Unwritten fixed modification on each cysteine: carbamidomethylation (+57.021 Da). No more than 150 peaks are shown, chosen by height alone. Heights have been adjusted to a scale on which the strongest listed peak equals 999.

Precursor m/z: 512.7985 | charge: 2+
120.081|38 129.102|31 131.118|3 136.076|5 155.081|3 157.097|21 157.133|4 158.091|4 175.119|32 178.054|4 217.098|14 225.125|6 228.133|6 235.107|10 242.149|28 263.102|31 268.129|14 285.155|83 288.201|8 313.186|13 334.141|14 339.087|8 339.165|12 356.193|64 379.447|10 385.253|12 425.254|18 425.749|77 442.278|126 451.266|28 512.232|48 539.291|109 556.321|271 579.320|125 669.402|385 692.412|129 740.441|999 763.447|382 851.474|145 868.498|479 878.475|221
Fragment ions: 129.102: a1; 155.081: internal GP; 157.097: b1; 158.091: y1-NH3; 175.119: y1; 228.133: internal LN; 268.129: b2-NH3; 285.155: b2; 288.201: y2; 313.186: internal QAL; 339.165: b3-NH3; 356.193: b3; 385.253: y3; 425.254: y4-NH3; 442.278: y4; 451.266: b4-H2O; 539.291: y5-NH3; 556.321: y5; 669.402: y6; 740.441: y7; 851.474: y8-NH3; 868.498: y8
Top hit: (carb)-IQALNGPLR
Confidence in the match: probable, 85%
Next best: anything else (unlikely, 15%)
PTMs: carbamylation on the N-terminus; Theoretical neutral mass: 1023.5825 Da; Cleavages seen: 8 of 8; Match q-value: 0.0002; Stretches of unproven order: none

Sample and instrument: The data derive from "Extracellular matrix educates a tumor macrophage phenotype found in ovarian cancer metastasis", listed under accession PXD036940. The biological material was derived from Homo sapiens. Recorded for this sample: clinical group: ovarian cancer metastasis; extract: ECM enrichment, urea solubilization, trypsin digest. Digest: trypsin. Instrument of acquisition: Q Exactive.